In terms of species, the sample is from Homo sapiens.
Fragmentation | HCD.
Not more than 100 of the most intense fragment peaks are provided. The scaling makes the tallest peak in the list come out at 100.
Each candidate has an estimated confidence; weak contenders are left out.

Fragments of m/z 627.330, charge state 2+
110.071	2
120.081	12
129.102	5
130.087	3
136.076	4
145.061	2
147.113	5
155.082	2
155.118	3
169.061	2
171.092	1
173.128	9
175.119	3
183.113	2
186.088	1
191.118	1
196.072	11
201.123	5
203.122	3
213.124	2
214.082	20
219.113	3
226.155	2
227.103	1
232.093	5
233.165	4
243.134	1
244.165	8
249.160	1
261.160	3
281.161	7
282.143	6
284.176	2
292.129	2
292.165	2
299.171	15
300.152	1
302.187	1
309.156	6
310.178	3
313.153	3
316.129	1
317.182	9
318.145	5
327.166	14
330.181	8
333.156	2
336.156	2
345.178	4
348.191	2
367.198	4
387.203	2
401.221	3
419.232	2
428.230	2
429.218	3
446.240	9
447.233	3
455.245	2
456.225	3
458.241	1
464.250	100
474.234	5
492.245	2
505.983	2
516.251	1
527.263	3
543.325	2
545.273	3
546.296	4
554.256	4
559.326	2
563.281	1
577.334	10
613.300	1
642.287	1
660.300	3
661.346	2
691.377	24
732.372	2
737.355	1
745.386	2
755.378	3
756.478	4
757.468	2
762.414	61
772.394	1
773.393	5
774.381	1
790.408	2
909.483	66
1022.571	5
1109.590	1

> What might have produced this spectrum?
GSSLFANIPGYK
Probability correct: 0.99

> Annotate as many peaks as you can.
120.081: immonium F, 129.102: y1-H2O+, 130.087: y1-NH3+, 136.076: immonium Y, 145.061: b2+, 147.113: y1+, 155.082: int PG, 173.128: int SL-CO, 183.113: int SL-H2O, 186.088: int AN, 191.118: int FA-CO, 201.123: int SL, 214.082: b3-H2O+, 219.113: int FA, 232.093: b3+, 233.165: int LF-CO, 261.160: int LF, 292.165: y2-H2O+, 299.171: int ANI, 310.178: y2+, 317.182: a4+, 318.145: int PGY, 327.166: b4-H2O+, 330.181: int SLF-H2O, 333.156: int FAN, 345.178: b4+, 348.191: int SLF, 367.198: y3+, 419.232: int SLFA, 446.240: y4-H2O+, 455.245: y8++, 464.250: y4+, 474.234: b5-H2O+, 492.245: b5+, 545.273: b6-H2O+, 546.296: y10-H2O++, 563.281: b6+, 577.334: y5+, 660.300: b7-NH3+, 691.377: y6+, 745.386: y7-NH3+, 762.414: y7+, 772.394: b8-H2O+, 790.408: b8+, 909.483: y8+, 1022.571: y9+, 1109.590: y10+